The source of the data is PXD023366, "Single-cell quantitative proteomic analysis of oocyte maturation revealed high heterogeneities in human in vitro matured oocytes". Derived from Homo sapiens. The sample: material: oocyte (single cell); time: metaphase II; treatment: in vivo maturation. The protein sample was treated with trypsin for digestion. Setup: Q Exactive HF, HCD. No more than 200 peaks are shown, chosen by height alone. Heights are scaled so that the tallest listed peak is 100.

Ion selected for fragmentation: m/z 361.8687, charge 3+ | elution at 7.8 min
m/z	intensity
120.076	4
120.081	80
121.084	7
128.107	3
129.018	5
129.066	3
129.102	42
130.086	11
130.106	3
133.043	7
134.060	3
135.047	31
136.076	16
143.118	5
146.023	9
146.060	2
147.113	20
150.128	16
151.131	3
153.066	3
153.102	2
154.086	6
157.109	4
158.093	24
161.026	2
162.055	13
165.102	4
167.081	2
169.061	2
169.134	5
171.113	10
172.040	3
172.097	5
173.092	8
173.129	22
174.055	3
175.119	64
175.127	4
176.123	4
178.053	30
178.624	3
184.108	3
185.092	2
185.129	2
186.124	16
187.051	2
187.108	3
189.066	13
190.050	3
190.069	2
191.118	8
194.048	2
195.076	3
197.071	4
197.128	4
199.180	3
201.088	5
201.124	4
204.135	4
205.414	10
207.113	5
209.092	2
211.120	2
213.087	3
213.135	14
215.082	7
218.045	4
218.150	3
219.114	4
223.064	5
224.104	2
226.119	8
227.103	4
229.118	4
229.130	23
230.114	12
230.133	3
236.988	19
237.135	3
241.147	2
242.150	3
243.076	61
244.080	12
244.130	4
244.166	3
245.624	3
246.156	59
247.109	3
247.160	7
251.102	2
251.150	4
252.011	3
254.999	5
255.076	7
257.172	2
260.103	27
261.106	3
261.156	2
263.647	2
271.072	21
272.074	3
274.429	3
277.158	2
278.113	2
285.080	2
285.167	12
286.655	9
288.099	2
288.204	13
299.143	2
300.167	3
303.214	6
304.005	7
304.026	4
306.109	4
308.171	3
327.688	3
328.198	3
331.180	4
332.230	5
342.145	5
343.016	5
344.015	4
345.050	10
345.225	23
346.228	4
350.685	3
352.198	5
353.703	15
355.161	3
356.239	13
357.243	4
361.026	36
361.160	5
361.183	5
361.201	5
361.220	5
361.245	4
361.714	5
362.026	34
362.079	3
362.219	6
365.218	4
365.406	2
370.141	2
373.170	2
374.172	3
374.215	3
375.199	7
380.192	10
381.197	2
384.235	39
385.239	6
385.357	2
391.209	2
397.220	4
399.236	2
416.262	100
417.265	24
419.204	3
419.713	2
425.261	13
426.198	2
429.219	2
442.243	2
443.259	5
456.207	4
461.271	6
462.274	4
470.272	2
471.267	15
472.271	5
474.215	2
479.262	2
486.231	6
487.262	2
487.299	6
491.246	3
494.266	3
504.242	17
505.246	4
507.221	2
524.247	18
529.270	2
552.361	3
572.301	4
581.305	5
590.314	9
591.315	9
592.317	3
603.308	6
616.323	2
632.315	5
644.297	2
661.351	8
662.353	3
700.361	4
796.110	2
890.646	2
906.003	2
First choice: RQVPVEEAR
ID confidence: 99%
Alternatives: -
PTMs: none; Elemental formula: C45H78N16O15; Monoisotopic mass: 1082.5833 Da; Error: +0.9 ppm; Source protein: Ras-related protein Ral-B (RALB, P11234); Protein positions: 136-144; Protein's organism: Homo sapiens; Order not fixed by the main ion series: R1-Q2
What each peak is:
y(1)-H2O 157.109
y(1)-NH3 158.093
y(1) 175.119
y(1) 13C 176.123
b(3)-NH3(2+) 184.108
y(2)-NH3 229.130
y(2)-NH3 13C 230.133
b(4)(2+) 241.147
y(2) 246.156
y(2) 13C 247.160
a(2) 257.172
b(2) 285.167
y(6)(2+) 350.685
a(3) 356.239
a(3) 13C 357.243
y(3) 375.199
b(3) 384.235
b(3) 13C 385.239
y(4)-H2O 486.231
y(4) 504.242
y(4) 13C 505.246
y(5) 603.308
y(6) 700.361